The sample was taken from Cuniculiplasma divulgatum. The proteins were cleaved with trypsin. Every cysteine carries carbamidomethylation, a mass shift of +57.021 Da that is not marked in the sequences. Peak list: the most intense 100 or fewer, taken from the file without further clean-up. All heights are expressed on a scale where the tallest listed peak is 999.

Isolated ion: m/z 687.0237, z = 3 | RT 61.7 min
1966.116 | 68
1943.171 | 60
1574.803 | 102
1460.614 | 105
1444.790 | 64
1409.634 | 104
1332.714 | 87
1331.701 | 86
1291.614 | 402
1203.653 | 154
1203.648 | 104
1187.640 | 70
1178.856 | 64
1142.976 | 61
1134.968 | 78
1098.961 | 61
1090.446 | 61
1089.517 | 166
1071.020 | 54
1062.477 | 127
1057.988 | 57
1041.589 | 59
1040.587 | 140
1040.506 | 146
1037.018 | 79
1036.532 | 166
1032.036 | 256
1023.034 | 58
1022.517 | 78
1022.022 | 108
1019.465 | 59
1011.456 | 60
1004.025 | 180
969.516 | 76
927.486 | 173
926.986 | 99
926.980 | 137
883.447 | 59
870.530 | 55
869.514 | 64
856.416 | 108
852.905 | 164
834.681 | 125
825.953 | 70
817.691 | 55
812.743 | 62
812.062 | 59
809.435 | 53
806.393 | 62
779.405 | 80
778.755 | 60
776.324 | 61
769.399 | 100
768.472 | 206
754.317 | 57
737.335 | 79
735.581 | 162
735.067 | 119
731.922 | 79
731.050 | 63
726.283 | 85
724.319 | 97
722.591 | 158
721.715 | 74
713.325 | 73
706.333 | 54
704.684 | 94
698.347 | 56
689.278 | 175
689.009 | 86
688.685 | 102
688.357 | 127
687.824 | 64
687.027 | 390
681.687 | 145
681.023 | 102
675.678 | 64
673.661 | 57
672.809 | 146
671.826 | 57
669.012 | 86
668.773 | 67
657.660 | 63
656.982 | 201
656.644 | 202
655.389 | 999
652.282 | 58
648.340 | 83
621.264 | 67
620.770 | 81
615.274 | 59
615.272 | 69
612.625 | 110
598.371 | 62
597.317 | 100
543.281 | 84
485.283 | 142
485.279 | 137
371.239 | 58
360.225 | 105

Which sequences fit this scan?
1. NNSDLALQYGNTLGINPVR	99%

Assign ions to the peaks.
371.239: y_3+; 485.283: y_4+; 598.371: y_5+; 615.274: b_6+; 655.389: y_6+; 681.023: precursor-H2O+++; 687.027: precursor+++; 768.472: y_7+; 856.416: b_8+; 869.514: y_8+; 1019.465: b_9+; 1040.587: y_10+; 1041.589: y_10+ M+1; 1203.648: y_11+; 1331.701: y_12+; 1332.714: y_12+ M+1; 1444.790: y_13+; 1574.803: b_15+